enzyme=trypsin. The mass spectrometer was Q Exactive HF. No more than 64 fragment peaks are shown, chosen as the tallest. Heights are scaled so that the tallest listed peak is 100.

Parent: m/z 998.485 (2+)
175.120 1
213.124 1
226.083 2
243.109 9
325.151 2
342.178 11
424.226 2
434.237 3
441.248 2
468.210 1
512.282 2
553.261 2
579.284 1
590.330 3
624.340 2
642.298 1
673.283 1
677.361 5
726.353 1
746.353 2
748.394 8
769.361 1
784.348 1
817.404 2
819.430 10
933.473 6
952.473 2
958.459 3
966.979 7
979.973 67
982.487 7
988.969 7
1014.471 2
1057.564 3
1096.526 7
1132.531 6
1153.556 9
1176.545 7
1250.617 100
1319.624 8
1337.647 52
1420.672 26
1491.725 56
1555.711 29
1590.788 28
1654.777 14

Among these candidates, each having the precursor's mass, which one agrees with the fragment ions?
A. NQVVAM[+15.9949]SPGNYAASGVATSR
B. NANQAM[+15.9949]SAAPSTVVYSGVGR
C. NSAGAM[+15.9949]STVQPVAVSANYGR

Option A: NQVVAM[+15.9949]SPGNYAASGVATSR. Per candidate, the matched b and y ions number 20 for A, 1 for B and 1 for C.

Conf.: almost certain
Fragment annotation: y1 (175.120) | b2-NH3 (226.083) | b2 (243.109) | b3-NH3 (325.151) | b3 (342.178) | b4-NH3 (424.226) | y4 (434.237) | b4 (441.248) | b5 (512.282) | y6 (590.330) | b6-NH3 (642.298) | y7 (677.361) | b7 (746.353) | y8 (748.394) | y16-H2O 2+ (769.361) | y9 (819.430) | y10 (982.487) | b10 (1014.471) | y11 (1096.526) | y12 (1153.556) | y13 (1250.617) | b13 (1319.624) | y14 (1337.647) | y16-CH4SO (1491.725) | y16 (1555.711) | y17-CH4SO (1590.788) | y17 (1654.777)